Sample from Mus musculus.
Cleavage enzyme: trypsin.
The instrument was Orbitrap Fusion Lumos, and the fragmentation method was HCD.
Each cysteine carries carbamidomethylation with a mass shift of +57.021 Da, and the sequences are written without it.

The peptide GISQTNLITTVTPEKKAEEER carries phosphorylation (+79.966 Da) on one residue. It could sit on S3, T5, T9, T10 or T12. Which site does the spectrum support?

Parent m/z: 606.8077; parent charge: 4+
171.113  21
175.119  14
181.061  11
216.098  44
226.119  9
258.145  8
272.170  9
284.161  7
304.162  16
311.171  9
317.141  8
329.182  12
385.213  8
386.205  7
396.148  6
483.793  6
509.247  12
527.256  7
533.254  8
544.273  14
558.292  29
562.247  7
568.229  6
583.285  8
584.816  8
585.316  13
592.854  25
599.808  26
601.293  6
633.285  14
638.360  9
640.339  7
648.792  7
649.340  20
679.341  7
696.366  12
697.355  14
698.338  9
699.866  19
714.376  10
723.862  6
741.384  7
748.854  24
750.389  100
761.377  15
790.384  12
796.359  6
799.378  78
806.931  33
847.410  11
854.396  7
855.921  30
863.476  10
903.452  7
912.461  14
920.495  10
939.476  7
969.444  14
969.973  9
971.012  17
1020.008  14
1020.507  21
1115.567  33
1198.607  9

The position is T12, as in GISQTNLITTVT[Phospho]PEKKAEEER. Fits T12, not T10: y10++ at 648.792 and y11++ at 698.338. Modification at T12 explains y10++ at 648.792, y11++ at 698.338 and y12++ at 748.854; modification at T9 does not. With the modification on T12 there is a fit to y12++ at 748.854, y13++ at 799.378 and y14++ at 855.921; with it on T5 there is not.

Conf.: confident
Peak assignments: 171.113 b2, 175.119 y1, 216.098 int(SQ), 258.145 b3, 304.162 y2, 311.171 int(ISQ-H2O), 317.141 y5++, 329.182 int(ISQ), 386.205 b4, 533.254 y13+++, 558.292 y9++, 562.247 y4, 583.285 b6-H2O, 599.808 y10-H3PO4++, 601.293 b6, 633.285 y5, 648.792 y10++, 649.340 y11-H3PO4++, 696.366 b7-H2O, 697.355 b7-NH3, 698.338 y11++, 699.866 y12-H3PO4++, 714.376 b7, 748.854 y12++, 750.389 y13-H3PO4++, 761.377 y6, 799.378 y13++, 806.931 y14-H3PO4++, 847.410 y14-NH3++, 855.921 y14++, 863.476 y15-H3PO4++, 903.452 y15-H2O++, 912.461 y15++, 920.495 y16-H3PO4++, 971.012 y17-H3PO4++, 1020.008 y17++, 1020.507 y17++ isotope, 1115.567 y9, 1198.607 y10-H3PO4